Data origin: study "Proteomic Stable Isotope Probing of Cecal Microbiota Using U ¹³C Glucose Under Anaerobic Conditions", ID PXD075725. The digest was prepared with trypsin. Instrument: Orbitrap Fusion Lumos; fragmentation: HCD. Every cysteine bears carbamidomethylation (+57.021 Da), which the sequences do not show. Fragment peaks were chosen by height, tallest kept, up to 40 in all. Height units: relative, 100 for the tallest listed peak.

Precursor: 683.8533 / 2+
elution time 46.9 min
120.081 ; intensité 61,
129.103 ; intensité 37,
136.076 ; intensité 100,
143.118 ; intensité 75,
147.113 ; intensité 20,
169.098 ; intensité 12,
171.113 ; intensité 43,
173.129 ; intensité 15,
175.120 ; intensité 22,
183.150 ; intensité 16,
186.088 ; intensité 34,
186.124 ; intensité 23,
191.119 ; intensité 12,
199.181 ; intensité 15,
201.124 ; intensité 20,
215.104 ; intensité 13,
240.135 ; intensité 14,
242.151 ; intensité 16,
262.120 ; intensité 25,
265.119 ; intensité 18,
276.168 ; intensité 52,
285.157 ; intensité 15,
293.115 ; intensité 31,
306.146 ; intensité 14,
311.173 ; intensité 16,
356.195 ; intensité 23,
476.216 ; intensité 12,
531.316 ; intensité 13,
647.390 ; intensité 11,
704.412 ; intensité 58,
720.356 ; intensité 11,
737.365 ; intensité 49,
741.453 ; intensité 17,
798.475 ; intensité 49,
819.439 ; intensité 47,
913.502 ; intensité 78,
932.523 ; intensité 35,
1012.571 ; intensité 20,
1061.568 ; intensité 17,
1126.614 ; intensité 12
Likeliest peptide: AAYELDGPVYIR
Probability: 99%
Next best: none close
Mods: none; Chemical formula: C63H95N15O19; Calculated mass: 1365.6929 Da; Precursor error: -0.6 ppm
Fragment ions: 175.120 y1, 647.390 y5, 704.412 y6, 819.439 y7, 932.523 y8, 1061.568 y9, 306.146 b3, 136.076 imm(Y)